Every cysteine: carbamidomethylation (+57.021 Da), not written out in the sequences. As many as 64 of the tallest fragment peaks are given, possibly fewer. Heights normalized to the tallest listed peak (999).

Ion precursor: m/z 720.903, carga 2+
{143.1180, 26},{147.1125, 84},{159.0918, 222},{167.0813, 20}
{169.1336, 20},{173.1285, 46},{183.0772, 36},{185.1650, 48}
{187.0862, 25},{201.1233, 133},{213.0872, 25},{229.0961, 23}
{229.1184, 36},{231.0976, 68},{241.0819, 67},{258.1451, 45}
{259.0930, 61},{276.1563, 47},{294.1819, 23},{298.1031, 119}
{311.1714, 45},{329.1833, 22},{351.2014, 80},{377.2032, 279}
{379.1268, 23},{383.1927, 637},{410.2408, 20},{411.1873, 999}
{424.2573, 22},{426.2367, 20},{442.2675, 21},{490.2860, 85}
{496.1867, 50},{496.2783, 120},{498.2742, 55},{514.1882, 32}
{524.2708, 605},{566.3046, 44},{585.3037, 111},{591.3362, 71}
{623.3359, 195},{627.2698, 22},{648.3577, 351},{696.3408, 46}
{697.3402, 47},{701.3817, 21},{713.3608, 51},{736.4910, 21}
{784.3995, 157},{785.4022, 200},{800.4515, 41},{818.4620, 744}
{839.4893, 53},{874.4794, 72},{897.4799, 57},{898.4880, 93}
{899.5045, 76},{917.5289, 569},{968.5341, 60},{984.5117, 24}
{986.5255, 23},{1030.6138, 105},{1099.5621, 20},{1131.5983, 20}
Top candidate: [Gln->pyro-Glu]-QADLLVVAGTITEK
Conf.: confident
PTMs: cyclisation to pyroglutamate on the N-terminus | Formula: C64H109N15O22 | Calculated mass: 1439.7872 Da | Explained intensity: 72% | Bond coverage: 11 of 13 | Organism: Bdellovibrio bacteriovorus | Order not fixed by the main ion series: Q1-A2, V7-A8
Peaks accounted for: 147.1125 is y1; 183.0772 is b2; 201.1233 is internal-DL-CO; 213.0872 is internal-TE-H2O; 229.1184 is internal-DL; 231.0976 is internal-TE; 258.1451 is y2-H2O; 276.1563 is y2; 298.1031 is b3; 329.1833 is internal-VAGT; 377.2032 is y3; 383.1927 is a4; 411.1873 is b4; 490.2860 is y4; 496.2783 is a5; 524.2708 is b5; 591.3362 is y5; 623.3359 is b6; 648.3577 is y6; 701.3817 is y7-H2O; 800.4515 is y8-H2O; 818.4620 is y8; 917.5289 is y9; 1030.6138 is y10
Looks chimeric with: EEWSLEGLNNSLAQSFGFK, 3+, precursor 719.35. Ions: 259.0930 is b2; 294.1819 is y2; 351.2014 is y3; 498.2742 is y4; 585.3037 is y5; 713.3608 is y6; 784.3995 is y7; 897.4799 is y8; 984.5117 is y9

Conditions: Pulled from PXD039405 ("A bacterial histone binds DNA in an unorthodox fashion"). Sample conditions: organism: Bdellovibrio bacteriovorus; material: cells; extract: whole cell extract; method: Q Exactive, HCD, 120 min gradient. The protease here was trypsin. Spectra were acquired by HCD fragmentation.